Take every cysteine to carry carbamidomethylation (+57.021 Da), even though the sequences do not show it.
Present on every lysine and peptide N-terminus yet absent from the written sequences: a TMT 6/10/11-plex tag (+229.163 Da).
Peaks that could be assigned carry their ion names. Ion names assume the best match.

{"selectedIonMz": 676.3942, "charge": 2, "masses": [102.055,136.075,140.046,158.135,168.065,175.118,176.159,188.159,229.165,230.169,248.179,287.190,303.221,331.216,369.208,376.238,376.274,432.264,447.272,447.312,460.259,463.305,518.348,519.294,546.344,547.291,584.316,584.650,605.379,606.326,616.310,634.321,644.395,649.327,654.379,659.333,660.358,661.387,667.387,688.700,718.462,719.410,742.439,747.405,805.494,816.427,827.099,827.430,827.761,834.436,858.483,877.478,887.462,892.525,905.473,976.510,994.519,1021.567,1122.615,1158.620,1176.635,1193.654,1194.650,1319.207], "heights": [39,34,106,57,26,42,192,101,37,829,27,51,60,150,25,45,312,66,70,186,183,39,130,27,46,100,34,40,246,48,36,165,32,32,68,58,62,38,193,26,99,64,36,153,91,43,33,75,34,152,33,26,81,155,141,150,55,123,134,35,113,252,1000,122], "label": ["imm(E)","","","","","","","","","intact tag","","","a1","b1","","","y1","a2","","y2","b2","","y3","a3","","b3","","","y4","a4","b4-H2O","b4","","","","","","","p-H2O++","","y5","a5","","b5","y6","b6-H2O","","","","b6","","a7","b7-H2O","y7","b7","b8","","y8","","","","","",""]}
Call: TESSLSAAK - 99%
Mods: only the fixed ones | Mass error: -1.6 ppm | Backbone bonds with an ion: 8 of 8 | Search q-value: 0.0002 | Protein match: Protein kinase domain-containing protein (NEMVEDRAFT_v1g82599, A7RIM4) | Residues: 43-51 | Organism: Nematostella vectensis | Order taken from the database: none

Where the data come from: The sample is from Nematostella vectensis. Conditions of this sample: material: decellularized mesoglea (extracellular matrix). The sample was digested using trypsin. MS instrument: Q Exactive.